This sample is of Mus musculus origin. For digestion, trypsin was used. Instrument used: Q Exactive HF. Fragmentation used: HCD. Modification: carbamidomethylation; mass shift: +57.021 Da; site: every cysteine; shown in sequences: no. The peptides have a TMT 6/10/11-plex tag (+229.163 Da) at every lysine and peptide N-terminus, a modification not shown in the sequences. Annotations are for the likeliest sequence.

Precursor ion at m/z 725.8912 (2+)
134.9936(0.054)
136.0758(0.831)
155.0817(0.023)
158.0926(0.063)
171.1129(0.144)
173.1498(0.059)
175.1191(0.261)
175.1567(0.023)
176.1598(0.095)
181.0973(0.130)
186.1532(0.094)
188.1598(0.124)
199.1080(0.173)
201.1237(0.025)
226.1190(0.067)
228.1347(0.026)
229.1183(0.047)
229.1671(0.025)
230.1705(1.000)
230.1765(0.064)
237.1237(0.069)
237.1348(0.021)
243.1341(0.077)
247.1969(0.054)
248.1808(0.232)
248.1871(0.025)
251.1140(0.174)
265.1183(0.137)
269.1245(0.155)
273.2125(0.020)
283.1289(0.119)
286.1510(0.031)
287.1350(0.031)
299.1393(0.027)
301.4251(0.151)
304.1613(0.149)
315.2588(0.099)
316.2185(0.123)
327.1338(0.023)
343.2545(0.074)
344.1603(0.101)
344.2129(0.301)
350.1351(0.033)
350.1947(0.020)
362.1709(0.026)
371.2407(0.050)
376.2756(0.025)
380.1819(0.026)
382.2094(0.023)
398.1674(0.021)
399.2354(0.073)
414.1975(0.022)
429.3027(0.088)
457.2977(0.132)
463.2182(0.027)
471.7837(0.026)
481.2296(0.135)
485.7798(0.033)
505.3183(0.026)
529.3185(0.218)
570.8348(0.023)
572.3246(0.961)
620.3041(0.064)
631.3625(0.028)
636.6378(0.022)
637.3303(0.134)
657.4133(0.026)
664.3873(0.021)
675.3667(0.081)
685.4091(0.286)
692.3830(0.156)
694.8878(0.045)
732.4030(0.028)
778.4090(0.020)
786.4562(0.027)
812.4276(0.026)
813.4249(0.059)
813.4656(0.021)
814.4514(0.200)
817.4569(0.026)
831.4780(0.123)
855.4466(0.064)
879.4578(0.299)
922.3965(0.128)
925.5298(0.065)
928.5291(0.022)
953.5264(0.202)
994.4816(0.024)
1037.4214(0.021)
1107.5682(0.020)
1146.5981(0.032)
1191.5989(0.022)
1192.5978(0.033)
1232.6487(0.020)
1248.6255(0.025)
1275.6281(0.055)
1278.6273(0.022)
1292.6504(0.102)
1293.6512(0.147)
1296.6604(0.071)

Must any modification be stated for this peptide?
No, there is none to report.

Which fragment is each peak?
283.13: y2, 481.23: y4, 637.33: y5, 879.46: y7, 994.48: y8, 1107.57: y9, 344.21: b1, 457.30: b2, 572.32: b3, 685.41: b4, 814.45: b5, 485.78: b6(2+), 265.12: y2-H2O, 463.22: y4-H2O, 620.30: y5-NH3, 953.53: b6-NH3, 316.22: a1, 429.30: a2, 657.41: a4, 786.46: a5, 171.11: int. PT-CO, 181.10: int. PT-H2O, 199.11: int. PT, 201.12: int. LD-CO, 229.12: int. LD, 243.13: int. IE, 286.15: int. ER, 344.16: int. PTY-H2O, 362.17: int. PTY, 399.24: int. IER, 136.08: immonium Y, 230.17: cleaved tag

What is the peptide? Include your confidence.
#1 NLDIERPTYT: 99%

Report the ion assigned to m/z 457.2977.
m/z 457.2977, ion b2, the first 2 residues (NL), charge 1+.

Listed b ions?
b1, b2, b3, b4, b5 and b6.

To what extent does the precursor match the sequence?
Calc. m/z 725.8906, error +0.8 ppm.